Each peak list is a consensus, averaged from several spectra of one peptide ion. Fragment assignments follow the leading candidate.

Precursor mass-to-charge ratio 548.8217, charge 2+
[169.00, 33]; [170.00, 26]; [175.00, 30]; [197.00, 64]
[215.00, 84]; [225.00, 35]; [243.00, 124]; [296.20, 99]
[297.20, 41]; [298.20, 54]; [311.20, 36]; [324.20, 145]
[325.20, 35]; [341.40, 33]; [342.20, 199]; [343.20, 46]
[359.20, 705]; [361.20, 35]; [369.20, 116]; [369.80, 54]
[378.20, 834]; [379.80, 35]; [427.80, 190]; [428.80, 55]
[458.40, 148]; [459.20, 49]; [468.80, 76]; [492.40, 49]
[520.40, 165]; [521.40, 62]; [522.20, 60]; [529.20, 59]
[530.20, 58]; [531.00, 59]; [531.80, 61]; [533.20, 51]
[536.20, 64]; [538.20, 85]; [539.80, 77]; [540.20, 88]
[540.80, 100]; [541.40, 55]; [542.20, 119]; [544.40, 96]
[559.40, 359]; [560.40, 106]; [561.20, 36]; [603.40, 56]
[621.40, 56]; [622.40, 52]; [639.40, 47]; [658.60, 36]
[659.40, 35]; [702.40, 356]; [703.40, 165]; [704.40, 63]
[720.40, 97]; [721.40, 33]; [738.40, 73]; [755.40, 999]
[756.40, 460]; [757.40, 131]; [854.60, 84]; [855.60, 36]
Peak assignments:
175.00 y1+
215.00 a2+
225.00 b2-H2O+
243.00 b2+
324.20 b3-H2O+
342.20 b3+
359.20 y3+
378.20 y7++
427.80 y8++
458.40 y4+
459.20 y4+ 13C
520.40 b5-H2O+
521.40 b5-H2O+ 13C
538.20 b5+
542.20 y5-NH3+
559.40 y5+
560.40 y5+ 13C
621.40 b6-H2O+
639.40 b6+
720.40 b7-H2O+
721.40 b7-H2O+ 13C
755.40 y7+
756.40 y7+ 13C
854.60 y8+
855.60 y8+ 13C
Suggested sequence: EIVPVTVPSR, high, 99%
Modifications: none; Formula: C49H85N13O15; Calculated monoisotopic mass: 1095.6288 Da; Intensity explained: 66%; Bonds covered: 6 of 9

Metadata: The sample under study is from Danio rerio. The peptide ions were fragmented by CID. Fragments were measured at unit resolution, so match them within 0.5 m/z.